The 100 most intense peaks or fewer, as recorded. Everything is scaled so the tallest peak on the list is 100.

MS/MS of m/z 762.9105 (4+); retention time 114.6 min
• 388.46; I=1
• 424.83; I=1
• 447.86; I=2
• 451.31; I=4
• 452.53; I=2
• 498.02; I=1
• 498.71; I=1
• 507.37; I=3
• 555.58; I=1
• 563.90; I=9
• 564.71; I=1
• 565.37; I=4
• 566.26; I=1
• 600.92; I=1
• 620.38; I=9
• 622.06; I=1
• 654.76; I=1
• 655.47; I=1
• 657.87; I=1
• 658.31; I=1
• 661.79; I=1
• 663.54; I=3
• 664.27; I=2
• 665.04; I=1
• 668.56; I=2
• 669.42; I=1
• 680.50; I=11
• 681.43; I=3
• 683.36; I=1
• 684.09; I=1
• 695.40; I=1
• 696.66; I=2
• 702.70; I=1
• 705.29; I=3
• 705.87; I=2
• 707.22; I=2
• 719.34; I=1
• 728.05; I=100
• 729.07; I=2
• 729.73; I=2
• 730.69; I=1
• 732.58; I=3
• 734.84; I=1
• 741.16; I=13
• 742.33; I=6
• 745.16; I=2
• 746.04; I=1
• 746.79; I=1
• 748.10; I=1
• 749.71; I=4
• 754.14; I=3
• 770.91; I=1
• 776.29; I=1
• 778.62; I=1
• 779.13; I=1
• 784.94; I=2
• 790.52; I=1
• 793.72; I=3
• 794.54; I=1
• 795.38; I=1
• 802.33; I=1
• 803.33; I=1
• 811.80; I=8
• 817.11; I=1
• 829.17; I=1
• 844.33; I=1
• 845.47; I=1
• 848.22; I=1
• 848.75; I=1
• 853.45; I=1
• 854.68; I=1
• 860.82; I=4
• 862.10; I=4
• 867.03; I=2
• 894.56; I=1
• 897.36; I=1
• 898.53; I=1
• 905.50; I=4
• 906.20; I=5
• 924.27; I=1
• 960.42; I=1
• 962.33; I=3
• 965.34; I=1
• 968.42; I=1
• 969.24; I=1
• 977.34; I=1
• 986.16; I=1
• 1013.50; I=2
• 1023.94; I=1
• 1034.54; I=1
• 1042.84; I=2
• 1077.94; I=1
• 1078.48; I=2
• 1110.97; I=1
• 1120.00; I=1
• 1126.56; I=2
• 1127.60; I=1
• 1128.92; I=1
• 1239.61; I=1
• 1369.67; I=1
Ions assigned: 741.16 is b11-H2O(2+); 680.50 is y3; 563.90 is b7(2+); 620.38 is b8(2+); 811.80 is y12(2+); 565.37 is y2; 905.50 is y14(2+); 862.10 is y13(2+); 451.31 is y1; 962.33 is y15(2+); 663.54 is y3-NH3; 732.58 is y10(2+); 681.43 is y3 isotope; 1013.50 is b6; 566.26 is y2 isotope
First choice: (+304.21)-TQMNSFLLSTASQQEIATLDNK(+304.21) - 0.99
Elemental formula: C119[13C]14H220N30[15N]4O44S
Explained intensity: 28%
Backbone bonds with an ion: 9 of 21
Source protein: SWI/SNF-related matrix-associated actin-dependent regulator of chromatin subfamily D member 1 (Smarcd1, Q61466)
Position in protein: 402-423
Neutral mass: 3047.613 Da
Stretches of unproven order: T1-F6, A11-S12, Q13-L19

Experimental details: Taxon: Mus musculus. Sample details: material: retina; mixed conditions: nine mouse strains at 4, 12 and 18 months, both sexes, plus pooled carrier channel. Proteins were digested with trypsin. The instrument in this experiment was Orbitrap Eclipse; ions were fragmented by CID. Fragment m/z values are accurate only to about 0.5.